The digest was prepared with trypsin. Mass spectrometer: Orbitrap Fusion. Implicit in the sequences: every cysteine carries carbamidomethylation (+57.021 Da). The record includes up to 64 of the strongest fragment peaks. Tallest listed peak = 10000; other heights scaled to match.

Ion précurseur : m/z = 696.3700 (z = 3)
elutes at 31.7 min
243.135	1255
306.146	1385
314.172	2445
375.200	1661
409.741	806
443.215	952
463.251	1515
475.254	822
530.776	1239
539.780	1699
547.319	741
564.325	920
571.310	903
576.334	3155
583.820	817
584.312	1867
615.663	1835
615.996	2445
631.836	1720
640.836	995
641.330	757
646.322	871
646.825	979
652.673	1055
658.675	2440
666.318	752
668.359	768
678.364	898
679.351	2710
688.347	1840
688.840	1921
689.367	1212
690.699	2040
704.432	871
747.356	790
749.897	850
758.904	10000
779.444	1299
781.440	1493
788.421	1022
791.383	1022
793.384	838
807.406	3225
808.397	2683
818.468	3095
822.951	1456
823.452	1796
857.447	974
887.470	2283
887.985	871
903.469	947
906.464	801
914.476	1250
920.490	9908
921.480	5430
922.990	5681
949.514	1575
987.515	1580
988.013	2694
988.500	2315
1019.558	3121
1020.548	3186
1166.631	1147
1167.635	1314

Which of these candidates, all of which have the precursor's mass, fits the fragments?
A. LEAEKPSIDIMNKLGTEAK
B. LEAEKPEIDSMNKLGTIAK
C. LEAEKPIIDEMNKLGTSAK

C; LEAEKPIIDEMNKLGTSAK. Matched b and y ions stand at 10 for A, 10 for B and 19 for C.

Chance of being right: 99%
Interpreted peaks: b2 at 243.135, b3 at 314.172, y8^2 at 409.741, b4 at 443.215, y5 at 463.251, y9^2 at 475.254, y10-H2O^2 at 530.776, y10^2 at 539.780, b5 at 571.310, y6 at 576.334, y17^3 at 615.663, y17^3 isotope at 615.996, y18^3 at 658.675, b6 at 668.359, prec-NH3^3 at 690.699, y7 at 704.432, y14-H2O^2 at 749.897, y14^2 at 758.904, b7 at 781.440, y8 at 818.468, y15^2 at 822.951, y15^2 isotope at 823.452, y16^2 at 887.470, y17-NH3^2 at 914.476, y17^2 at 922.990, y9 at 949.514, y18^2 at 987.515, y18^2 isotope at 988.013